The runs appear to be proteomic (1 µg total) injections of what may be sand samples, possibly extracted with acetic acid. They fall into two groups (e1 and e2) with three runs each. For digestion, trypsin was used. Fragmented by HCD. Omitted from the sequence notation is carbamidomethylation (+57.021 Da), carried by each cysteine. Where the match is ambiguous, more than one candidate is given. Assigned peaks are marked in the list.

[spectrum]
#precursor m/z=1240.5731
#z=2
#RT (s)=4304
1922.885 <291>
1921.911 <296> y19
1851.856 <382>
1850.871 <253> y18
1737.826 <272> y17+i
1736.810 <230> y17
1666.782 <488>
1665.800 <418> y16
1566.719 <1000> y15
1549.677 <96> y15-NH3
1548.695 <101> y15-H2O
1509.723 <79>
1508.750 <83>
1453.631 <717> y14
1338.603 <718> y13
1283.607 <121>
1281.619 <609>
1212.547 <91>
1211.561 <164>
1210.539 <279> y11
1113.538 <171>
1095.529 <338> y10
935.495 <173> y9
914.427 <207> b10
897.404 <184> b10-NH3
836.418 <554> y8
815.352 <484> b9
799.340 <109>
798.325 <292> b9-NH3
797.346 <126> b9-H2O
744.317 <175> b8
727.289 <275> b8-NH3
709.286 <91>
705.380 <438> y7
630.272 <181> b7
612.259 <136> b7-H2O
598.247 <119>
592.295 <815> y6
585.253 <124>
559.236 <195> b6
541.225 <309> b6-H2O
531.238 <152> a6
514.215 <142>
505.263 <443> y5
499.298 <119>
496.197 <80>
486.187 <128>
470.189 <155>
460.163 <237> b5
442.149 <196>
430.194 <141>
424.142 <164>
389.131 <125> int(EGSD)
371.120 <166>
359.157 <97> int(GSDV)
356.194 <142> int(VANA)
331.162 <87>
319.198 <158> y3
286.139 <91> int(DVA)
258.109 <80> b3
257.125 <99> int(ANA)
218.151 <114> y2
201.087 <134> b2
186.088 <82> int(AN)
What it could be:
* AEGSDVANAVLDGADCVMLSGETAK - very high, 99%
Elemental formula: C100H166N28O41S2; Precursor mass error: +4.4 ppm; Intensity explained: 72%; Cleavages seen: 19 of 24; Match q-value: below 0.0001; Order not fixed by the main ion series: A1-E2, S4-D5, G13-A14, G21-E22, A24-K25